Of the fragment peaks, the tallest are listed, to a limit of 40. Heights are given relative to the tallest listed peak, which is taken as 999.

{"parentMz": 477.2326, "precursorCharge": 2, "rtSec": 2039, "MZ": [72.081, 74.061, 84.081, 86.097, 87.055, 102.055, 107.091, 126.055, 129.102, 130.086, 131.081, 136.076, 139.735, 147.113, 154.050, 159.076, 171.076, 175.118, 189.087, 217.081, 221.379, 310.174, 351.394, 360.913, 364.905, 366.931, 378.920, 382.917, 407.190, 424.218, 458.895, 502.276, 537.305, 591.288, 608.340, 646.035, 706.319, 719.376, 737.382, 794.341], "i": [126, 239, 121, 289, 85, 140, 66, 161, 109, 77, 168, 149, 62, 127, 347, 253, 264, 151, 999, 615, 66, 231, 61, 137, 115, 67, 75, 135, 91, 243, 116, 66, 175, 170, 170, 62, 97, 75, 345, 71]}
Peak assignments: 147.113 y1 +K, 310.174 y2 +Y, 424.218 y3 +N, 537.305 y4 +L, 608.340 y5 +A, 737.382 y6 +E, 217.081 b2 +SE, 129.102 y1-H2O, 130.086 y1-NH3, 407.190 y3-NH3, 719.376 y6-H2O, 189.087 a2, 84.081 immonium K-NH3, 86.097 immonium L/I, 87.055 immonium N, 102.055 immonium E, 136.076 immonium Y
Interpretation: SEEALNYK
Certainty: near certain
Molecular formula: C41H64N10O16; Intensity explained: 57%; Cleavages seen: 6 of 7; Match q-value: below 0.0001; Protein: Pyruvate kinase (BATR1942_12375, A0ABM5M011); Residues: 335-342; Organism: Bacillus atrophaeus; Precursor neutral mass: 952.451 Da; Order not shown by the fragments: S1-E2

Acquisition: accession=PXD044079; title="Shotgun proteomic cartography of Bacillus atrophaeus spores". Species sampled: Bacillus atrophaeus ATCC 9372. Sample details: strain: ATCC 9372; material: spores; extract: SDS-PAGE single band, trypsin digest. Digestion: trypsin. MS/MS acquired on Q Exactive HF.